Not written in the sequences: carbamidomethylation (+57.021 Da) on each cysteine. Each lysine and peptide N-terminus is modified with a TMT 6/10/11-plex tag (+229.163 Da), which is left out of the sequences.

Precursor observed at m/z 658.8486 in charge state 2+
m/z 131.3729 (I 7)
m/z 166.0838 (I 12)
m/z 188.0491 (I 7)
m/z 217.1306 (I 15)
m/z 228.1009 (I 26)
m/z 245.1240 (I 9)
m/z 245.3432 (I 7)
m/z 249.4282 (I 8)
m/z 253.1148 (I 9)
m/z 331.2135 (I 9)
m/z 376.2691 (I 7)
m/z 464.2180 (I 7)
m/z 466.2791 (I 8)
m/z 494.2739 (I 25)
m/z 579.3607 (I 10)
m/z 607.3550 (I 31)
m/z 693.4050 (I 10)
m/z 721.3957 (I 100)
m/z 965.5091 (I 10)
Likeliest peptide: TYINPFVSF, very high, 99%
Modifications: only the fixed ones
Molecular formula: C62[13C]4H94N11[15N]O16
Mass error: -14.3 ppm
Intensity explained: 78%
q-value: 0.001
Neutral mass: 1315.683 Da
Annotated peaks: 166.08 = y1, 253.11 = y2, 331.21 = b1, 494.27 = b2, 607.36 = b3, 721.40 = b4, 965.51 = b6, 466.28 = a2, 579.36 = a3, 693.41 = a4, 217.13 = int PF-28, 245.12 = int PF

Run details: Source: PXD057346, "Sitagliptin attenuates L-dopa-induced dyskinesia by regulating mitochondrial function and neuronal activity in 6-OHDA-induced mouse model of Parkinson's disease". The biological source of the sample is Mus musculus. Experimental condition: run type: fraction series; material: striatum; mixed conditions: vehicle + L-dopa and sitagliptin + L-dopa; fraction: fraction 07. The proteins underwent trypsin digestion. Setup: Orbitrap Exploris 240, HCD.